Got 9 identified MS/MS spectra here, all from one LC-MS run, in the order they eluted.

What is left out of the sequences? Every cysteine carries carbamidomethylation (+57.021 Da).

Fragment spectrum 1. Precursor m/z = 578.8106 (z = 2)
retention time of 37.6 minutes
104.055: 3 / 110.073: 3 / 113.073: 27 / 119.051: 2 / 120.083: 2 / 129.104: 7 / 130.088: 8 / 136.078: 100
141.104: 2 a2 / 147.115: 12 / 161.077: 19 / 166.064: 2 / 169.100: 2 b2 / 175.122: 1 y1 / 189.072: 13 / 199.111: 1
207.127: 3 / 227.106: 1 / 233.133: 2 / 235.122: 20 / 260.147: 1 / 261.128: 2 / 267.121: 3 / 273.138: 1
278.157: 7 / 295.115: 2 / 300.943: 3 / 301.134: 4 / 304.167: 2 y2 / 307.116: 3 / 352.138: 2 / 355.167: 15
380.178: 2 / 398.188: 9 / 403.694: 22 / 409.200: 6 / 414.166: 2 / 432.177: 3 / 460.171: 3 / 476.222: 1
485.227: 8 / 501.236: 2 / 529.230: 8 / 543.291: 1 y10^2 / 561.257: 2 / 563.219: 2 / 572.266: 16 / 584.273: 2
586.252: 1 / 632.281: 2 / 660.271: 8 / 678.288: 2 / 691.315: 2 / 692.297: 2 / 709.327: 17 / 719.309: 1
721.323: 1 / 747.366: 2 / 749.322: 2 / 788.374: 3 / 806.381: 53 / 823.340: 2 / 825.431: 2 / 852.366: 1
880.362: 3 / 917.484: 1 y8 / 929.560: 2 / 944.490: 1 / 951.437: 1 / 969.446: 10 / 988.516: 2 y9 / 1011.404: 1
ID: APAGITNLDER
Match probability: 0.90
Matched intensity: 2%; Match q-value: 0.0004
Looks chimeric with: GMYPHYMMK/2 at m/z 579.26, with y1 147.115, b2 189.072, y2 278.157, b3 352.138, y3 409.200, y4 572.266, b5 586.252, y5 709.327, b6 749.322, y6 806.381, b7 880.362, y7 969.446, b8 1011.404

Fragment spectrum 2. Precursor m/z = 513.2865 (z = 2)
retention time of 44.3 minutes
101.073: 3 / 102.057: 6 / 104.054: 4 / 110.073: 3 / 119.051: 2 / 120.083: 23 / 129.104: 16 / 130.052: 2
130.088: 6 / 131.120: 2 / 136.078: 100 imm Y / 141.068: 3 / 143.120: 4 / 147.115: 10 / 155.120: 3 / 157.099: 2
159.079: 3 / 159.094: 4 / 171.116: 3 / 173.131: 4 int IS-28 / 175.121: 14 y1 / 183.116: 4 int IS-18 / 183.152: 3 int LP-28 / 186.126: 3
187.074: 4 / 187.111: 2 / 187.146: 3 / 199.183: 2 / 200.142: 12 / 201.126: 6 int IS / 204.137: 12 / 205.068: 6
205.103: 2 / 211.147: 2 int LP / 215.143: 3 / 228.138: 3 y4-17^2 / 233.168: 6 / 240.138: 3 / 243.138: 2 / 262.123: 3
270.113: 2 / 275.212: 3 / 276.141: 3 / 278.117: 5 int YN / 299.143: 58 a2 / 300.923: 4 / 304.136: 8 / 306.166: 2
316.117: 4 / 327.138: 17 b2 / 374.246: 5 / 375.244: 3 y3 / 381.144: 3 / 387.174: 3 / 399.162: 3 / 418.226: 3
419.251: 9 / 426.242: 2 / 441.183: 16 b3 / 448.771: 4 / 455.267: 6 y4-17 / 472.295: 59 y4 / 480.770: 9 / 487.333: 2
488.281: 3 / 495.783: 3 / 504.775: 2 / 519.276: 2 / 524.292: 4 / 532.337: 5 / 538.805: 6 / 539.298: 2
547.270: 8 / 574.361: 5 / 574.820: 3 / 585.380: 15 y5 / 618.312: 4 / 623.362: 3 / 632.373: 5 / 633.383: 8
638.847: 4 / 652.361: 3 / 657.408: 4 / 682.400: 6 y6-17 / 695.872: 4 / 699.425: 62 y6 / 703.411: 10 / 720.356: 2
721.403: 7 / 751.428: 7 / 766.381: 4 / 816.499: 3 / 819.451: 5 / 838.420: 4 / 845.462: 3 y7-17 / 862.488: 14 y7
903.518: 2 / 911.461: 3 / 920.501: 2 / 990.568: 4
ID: YYNLPISR
Match probability: 0.90
Matched intensity: 52%; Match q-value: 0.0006
Looks chimeric with: RFNEATGETLLMR/3 at m/z 513.27, with y2 306.166, b3 418.226, y3 419.251, y4 532.337, b4 547.270, b5 618.312, y5 633.383, y7 819.451, y8 920.501

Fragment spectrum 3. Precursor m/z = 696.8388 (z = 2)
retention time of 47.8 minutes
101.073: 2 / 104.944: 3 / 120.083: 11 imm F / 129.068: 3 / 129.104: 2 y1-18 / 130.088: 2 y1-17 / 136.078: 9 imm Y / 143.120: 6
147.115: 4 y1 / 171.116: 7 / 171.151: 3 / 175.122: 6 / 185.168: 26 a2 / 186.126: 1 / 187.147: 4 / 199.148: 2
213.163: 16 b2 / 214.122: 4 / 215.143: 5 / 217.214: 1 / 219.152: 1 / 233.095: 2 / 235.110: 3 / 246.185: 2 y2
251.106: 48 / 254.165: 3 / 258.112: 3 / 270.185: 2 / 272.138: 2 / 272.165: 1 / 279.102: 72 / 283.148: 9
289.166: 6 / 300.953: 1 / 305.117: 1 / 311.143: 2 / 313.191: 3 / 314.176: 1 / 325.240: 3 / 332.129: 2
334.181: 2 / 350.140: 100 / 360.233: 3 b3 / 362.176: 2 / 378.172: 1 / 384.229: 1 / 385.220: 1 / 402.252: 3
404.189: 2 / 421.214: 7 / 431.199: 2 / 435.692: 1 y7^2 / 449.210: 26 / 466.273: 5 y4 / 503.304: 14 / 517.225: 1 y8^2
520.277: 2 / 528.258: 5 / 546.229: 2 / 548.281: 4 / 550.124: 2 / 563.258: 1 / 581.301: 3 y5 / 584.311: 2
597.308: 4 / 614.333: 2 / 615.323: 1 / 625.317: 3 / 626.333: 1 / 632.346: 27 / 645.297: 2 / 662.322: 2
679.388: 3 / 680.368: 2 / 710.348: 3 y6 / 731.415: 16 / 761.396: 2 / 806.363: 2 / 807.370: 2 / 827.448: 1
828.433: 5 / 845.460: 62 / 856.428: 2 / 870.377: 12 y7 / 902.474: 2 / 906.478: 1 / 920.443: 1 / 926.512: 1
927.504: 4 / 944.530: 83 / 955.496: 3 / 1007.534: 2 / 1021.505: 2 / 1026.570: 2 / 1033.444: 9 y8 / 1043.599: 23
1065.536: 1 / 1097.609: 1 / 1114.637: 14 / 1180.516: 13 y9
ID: LVFYCEDGYVK
Match probability: 0.99
Matched intensity: 15%; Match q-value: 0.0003
Looks chimeric with: DYAVVNVETLNR/2 at m/z 696.87, with y1 175.122, b2 279.102, y2 289.166, b3 350.140, y3 402.252, b4 449.210, y4 503.304, b5 548.281, y5 632.346, b6 662.322, y6 731.415, b7 761.396, y7 845.460, y8 944.530, y9 1043.599, y10 1114.637

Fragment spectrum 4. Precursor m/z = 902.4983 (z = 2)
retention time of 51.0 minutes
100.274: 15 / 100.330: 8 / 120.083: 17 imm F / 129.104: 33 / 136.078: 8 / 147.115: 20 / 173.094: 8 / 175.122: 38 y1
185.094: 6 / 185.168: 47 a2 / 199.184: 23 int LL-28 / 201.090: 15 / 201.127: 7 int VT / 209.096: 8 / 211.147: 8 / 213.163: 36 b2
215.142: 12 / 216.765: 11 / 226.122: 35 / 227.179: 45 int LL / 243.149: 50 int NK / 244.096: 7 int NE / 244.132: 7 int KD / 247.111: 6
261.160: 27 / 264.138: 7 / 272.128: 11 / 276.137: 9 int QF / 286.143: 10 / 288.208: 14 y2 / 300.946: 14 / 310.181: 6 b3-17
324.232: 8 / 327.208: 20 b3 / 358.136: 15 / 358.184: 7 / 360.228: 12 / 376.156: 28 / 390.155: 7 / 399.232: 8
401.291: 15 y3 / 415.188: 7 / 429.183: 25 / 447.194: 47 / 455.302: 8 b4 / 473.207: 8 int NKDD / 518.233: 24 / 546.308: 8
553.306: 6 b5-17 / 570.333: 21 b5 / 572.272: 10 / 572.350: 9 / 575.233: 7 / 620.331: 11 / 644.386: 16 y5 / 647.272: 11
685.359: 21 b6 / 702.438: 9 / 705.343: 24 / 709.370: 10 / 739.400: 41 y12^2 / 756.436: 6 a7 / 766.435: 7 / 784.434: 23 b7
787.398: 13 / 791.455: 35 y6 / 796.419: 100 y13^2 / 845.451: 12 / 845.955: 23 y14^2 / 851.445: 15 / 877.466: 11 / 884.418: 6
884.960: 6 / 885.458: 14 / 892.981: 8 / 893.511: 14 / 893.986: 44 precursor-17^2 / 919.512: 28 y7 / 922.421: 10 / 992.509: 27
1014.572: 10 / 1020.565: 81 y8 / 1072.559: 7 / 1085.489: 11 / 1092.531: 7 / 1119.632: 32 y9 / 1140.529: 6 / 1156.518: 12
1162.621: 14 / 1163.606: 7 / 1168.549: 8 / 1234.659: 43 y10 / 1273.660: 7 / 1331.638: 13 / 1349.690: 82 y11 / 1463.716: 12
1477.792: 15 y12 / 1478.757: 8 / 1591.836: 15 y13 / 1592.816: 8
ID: LVNKDDVTQFNELLR
Match probability: 0.99
Matched intensity: 55%; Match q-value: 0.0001

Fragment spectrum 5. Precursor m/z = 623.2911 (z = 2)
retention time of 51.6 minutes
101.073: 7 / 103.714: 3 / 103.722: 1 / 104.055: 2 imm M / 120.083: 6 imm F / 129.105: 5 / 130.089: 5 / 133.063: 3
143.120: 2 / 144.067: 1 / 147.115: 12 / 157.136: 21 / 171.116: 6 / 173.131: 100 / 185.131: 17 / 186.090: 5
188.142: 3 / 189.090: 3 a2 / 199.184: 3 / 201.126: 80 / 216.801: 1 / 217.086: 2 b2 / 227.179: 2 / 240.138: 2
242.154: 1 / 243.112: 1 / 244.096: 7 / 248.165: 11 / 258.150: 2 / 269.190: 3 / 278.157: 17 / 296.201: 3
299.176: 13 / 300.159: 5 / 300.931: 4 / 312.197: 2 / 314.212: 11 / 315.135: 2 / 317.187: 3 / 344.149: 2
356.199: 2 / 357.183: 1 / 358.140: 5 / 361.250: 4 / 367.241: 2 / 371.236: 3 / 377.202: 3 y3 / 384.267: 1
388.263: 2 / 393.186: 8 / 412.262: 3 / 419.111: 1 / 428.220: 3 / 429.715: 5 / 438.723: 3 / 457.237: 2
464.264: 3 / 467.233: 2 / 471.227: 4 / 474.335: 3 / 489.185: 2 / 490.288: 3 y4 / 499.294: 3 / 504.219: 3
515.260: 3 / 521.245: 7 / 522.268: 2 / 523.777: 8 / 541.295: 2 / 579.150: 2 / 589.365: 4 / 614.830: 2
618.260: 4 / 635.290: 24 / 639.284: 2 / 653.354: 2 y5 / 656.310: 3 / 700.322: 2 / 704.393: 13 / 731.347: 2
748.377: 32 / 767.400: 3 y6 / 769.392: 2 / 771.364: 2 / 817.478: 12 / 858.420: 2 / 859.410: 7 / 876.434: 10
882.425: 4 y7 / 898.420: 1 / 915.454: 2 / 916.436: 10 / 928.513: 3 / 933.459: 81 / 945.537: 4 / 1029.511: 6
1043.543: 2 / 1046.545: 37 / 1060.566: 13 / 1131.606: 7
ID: DTFDNYLAMR
Match probability: 0.90
Matched intensity: 3%; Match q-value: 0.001
Looks chimeric with: LADQLDDLITK/2 at m/z 622.85, with y1 147.115, b2 185.131, y2 248.165, b3 300.159, y3 361.250, b4 428.220, y4 474.335, y5 589.365, y6 704.393, b7 771.364, y7 817.478, y8 945.537, y9 1060.566, y10 1131.606

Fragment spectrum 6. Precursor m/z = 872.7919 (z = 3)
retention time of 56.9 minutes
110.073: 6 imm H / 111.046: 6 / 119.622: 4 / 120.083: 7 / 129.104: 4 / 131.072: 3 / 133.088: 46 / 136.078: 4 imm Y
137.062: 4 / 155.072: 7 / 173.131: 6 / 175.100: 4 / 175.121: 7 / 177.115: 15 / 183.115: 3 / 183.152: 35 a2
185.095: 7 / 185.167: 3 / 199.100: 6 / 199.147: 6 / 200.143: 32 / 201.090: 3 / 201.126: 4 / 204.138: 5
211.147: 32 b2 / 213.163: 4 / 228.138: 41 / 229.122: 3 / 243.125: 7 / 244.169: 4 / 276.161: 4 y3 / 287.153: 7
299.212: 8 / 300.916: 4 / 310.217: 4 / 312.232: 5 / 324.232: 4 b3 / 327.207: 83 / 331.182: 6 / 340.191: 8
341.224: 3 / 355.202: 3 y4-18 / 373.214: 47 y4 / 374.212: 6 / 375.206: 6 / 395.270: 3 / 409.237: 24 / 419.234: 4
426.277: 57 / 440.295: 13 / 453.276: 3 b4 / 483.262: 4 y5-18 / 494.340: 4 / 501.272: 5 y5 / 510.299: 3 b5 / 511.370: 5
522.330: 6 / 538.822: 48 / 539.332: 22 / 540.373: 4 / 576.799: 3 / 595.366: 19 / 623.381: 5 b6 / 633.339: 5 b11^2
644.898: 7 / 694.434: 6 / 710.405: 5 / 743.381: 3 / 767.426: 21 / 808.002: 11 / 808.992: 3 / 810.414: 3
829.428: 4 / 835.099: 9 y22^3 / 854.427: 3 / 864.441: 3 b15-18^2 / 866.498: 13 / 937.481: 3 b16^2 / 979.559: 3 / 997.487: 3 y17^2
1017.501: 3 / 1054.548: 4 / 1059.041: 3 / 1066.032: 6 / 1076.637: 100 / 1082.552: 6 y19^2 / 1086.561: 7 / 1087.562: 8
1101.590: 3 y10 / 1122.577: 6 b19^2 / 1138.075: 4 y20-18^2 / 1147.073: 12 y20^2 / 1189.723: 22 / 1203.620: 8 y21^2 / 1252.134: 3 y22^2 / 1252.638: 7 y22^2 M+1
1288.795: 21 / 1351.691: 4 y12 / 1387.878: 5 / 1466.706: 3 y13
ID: IPIEGLLNYHDSYTEKLEQPSGL
Match probability: 0.99
Matched intensity: 22%; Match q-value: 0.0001

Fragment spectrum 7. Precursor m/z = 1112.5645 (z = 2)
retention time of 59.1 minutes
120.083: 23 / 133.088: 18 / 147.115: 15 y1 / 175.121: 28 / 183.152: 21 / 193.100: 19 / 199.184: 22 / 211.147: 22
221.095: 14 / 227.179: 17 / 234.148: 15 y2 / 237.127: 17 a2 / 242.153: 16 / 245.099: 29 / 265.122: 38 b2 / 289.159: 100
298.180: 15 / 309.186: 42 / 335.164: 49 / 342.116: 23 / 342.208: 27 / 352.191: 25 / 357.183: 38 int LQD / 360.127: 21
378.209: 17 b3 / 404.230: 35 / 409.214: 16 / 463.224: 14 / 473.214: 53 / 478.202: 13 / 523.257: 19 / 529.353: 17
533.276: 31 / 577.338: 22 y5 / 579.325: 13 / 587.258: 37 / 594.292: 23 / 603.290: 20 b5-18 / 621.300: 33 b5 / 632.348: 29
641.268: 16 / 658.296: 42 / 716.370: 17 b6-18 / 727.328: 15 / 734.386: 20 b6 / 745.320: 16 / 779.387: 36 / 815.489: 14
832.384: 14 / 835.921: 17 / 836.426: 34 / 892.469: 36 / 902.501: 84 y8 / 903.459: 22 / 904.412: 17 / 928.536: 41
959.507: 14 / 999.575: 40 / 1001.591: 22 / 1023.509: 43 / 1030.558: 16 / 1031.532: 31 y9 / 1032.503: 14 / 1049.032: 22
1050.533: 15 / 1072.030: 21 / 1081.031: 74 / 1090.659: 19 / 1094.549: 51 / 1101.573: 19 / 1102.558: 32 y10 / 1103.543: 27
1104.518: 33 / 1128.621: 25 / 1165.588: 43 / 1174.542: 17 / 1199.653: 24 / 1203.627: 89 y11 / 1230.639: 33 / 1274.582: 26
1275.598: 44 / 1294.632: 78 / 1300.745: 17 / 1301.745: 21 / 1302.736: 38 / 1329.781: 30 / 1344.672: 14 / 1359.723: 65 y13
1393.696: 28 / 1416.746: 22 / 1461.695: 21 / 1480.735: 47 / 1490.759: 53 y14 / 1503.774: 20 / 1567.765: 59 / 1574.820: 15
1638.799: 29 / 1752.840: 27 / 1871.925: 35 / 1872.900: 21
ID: TYLQDIMGVTAEPEVTEISK
Match probability: 0.90
Matched intensity: 21%; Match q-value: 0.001
Looks chimeric with: M(ox)PDLNASSVEAAMLM(ox)VEGTAR/2 at m/z 1113.04, with y1 175.121, b2 245.099, b3 360.127, y4 404.230, b4 473.214, y5 533.276, b5 587.258, y6 632.348, b6 658.296, y7 779.387, y8 892.469, y9 1023.509, y10 1094.549, y11 1165.588, y12 1294.632, y13 1393.696, y14 1480.735, y15 1567.765, y16 1638.799, y17 1752.840

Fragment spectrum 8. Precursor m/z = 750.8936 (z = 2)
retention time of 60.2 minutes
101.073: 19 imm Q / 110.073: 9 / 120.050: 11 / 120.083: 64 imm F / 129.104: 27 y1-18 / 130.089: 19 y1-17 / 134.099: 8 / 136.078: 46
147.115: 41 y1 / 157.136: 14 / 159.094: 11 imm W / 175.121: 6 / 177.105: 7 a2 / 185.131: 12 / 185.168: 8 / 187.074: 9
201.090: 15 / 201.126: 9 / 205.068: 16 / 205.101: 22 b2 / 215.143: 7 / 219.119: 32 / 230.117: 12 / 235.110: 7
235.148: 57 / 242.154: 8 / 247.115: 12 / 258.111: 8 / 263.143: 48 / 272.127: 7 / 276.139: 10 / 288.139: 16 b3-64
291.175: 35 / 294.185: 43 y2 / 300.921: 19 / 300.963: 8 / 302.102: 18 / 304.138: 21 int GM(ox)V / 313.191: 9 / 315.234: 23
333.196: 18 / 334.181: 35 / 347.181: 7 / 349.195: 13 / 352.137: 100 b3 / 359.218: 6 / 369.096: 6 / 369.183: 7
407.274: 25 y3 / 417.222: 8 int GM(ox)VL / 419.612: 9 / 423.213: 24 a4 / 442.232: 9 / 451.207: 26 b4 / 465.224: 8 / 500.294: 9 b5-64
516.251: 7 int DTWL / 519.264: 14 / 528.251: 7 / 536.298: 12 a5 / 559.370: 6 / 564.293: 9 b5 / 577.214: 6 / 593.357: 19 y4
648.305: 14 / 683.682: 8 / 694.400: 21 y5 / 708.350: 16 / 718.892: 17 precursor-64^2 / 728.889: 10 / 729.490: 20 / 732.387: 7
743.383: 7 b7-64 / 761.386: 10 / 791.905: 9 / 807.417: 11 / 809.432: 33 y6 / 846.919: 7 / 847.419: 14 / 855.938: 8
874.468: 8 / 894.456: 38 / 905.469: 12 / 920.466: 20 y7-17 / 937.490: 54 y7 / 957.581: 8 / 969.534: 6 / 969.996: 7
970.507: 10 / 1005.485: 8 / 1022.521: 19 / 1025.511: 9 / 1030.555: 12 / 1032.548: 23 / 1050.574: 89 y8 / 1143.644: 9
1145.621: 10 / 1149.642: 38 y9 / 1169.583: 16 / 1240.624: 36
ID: FGM(ox)VLQDTWLFK
Match probability: 0.99
Matched intensity: 45%; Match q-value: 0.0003
Looks chimeric with: VYAFQSVMEVMAK/2 at m/z 751.89, with b2 263.143, b3 334.181, y3 349.195, y6 708.350, y7 807.417, y8 894.456, y9 1022.521, y10 1169.583, y11 1240.624

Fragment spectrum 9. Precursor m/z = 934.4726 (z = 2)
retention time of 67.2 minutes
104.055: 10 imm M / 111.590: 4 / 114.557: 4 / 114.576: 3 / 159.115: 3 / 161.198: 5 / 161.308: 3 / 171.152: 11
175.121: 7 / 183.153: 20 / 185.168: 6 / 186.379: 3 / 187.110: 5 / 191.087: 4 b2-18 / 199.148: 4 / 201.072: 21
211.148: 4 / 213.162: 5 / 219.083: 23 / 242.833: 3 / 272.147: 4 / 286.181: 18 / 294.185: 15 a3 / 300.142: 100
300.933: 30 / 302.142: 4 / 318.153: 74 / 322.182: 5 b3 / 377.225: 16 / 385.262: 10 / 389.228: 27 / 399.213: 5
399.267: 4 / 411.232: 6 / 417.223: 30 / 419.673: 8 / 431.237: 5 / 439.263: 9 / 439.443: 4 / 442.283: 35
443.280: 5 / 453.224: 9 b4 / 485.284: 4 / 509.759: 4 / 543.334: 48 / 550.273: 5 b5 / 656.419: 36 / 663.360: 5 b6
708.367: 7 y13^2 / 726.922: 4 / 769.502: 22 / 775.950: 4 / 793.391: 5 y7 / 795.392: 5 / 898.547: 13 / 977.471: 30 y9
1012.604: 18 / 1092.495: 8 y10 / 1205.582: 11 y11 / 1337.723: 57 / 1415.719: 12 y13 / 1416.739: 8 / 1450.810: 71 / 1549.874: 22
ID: (pyro)-QPLMPILDPSPFSGEEK
Match probability: 0.90
Matched intensity: 13%; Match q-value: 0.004

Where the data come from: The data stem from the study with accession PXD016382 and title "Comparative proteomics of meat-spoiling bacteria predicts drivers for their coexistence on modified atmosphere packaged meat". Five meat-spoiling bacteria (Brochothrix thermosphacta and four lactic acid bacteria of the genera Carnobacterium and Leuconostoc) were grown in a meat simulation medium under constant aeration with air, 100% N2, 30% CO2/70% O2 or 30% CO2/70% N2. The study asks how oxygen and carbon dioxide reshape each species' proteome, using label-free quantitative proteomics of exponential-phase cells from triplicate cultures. Protease used: trypsin. The peptide ions were fragmented by HCD; the mass spectrometer was Q Exactive HF-X.